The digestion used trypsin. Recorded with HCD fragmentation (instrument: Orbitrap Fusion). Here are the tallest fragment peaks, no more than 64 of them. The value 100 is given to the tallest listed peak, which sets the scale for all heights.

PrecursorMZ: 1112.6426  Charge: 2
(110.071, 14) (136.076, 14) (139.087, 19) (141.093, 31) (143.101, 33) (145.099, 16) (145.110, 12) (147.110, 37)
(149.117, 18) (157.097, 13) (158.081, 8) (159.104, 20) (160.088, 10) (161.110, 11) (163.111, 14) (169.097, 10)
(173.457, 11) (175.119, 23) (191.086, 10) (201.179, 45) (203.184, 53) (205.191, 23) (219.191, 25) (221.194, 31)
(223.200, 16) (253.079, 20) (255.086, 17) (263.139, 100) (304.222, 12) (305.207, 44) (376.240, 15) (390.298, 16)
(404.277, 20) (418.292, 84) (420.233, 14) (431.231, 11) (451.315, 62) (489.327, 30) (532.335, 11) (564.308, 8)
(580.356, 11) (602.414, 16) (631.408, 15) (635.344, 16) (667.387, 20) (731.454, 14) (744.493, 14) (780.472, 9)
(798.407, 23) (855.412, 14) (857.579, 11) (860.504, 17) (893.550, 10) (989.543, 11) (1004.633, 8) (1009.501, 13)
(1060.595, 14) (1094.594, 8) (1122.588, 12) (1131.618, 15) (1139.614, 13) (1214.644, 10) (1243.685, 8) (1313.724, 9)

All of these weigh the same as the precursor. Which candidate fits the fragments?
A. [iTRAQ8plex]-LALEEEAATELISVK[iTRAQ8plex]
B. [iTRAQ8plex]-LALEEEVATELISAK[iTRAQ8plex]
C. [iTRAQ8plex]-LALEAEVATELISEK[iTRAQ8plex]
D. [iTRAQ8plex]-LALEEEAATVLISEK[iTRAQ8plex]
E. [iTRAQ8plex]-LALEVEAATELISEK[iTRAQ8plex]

D, peptide [iTRAQ8plex]-LALEEEAATVLISEK[iTRAQ8plex]. Matching the b and y ions to the spectrum gives 9 for A, 7 for B, 9 for C, 12 for D and 9 for E.

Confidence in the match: high
Fragment ions: 418.292 b1, 451.315 y1, 489.327 b2, 667.387 y3, 860.504 b5, 390.298 a1, 602.414 b3, 1131.618 b8, 731.454 b4, 580.356 y2, 989.543 b6, 1214.644 b9-H2O, 893.550 y5, 1313.724 b10-H2O, 780.472 y4